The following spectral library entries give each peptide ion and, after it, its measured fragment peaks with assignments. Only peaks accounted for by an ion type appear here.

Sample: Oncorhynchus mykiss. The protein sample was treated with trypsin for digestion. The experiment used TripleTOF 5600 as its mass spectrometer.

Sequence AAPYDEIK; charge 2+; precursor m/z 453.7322
245.08	2	internal-DE
260.20	10	y2
371.23	5	y3-H2O
382.69	91	y6(2+)
389.24	6	y3
408.14	7	internal-YDE
504.26	12	y4
505.19	23	internal-PYDE
667.33	36	y5
764.38	100	y6
835.42	2	y7
Certainty: 0.99

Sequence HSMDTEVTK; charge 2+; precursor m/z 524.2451
225.10	21	b2
230.13	11	y4-NH3(2+)
248.16	63	y2
347.22	16	y3
471.17	16	b4
515.25	58	precursor-H2O(2+)
572.22	16	b5
577.32	16	y5
673.26	16	a6
683.26	16	b6-H2O
701.26	42	b6
782.32	58	b7-H2O
910.41	100	y8
Certainty: 0.99